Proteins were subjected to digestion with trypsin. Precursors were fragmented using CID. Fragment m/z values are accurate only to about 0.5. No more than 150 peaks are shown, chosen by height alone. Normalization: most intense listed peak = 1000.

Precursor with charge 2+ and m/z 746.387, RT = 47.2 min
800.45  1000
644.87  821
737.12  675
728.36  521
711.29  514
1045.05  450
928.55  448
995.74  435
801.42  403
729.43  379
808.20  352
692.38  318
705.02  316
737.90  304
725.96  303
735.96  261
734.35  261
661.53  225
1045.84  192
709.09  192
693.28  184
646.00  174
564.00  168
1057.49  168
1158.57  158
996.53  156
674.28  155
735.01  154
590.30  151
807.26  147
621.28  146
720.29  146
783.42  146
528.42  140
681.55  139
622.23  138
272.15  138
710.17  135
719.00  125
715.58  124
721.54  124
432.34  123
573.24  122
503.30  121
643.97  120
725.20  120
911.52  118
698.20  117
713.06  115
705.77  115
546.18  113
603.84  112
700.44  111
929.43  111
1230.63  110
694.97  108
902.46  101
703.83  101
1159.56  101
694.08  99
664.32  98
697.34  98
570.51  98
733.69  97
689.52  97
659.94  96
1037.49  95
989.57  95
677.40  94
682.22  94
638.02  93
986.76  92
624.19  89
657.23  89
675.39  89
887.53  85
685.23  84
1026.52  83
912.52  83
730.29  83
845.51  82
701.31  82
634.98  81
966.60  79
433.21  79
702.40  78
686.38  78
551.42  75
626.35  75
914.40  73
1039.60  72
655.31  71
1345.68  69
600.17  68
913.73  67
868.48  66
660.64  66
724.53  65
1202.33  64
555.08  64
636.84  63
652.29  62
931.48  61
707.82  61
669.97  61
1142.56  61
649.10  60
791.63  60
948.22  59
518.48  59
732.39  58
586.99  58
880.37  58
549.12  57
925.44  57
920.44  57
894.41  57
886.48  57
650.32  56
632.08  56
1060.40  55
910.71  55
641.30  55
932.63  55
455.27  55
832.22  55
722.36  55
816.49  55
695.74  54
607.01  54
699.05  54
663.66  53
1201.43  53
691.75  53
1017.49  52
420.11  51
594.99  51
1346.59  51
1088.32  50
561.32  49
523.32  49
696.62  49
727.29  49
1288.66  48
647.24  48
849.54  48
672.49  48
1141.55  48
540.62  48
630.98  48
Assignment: IGYTEQPLSAGIDK, probability 0.99
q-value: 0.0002; Observed mass: 1490.759 Da; Order not fixed by the main ion series: I1-G2, P7-L8, G11-I12
Peak identities: [(800.45, "y8"), (737.12, "precursor-H2O²⁺"), (928.55, "y9"), (801.42, "y8 isotope"), (692.38, "b6"), (661.53, "y12²⁺"), (693.28, "b6 isotope"), (1057.49, "y10"), (1158.57, "y11"), (674.28, "b6-H2O"), (590.30, "y6"), (783.42, "y8-NH3"), (432.34, "y4"), (573.24, "y6-NH3"), (503.30, "y5"), (911.52, "y9-NH3"), (546.18, "b5-H2O"), (929.43, "y9 isotope"), (1230.63, "b12"), (902.46, "b8"), (1159.56, "y11 isotope"), (664.32, "a6"), (989.57, "b9"), (675.39, "b6-H2O isotope"), (912.52, "y9-NH3 isotope"), (1039.60, "y10-H2O"), (1345.68, "b13"), (1346.59, "b13 isotope"), (1141.55, "y11-NH3")]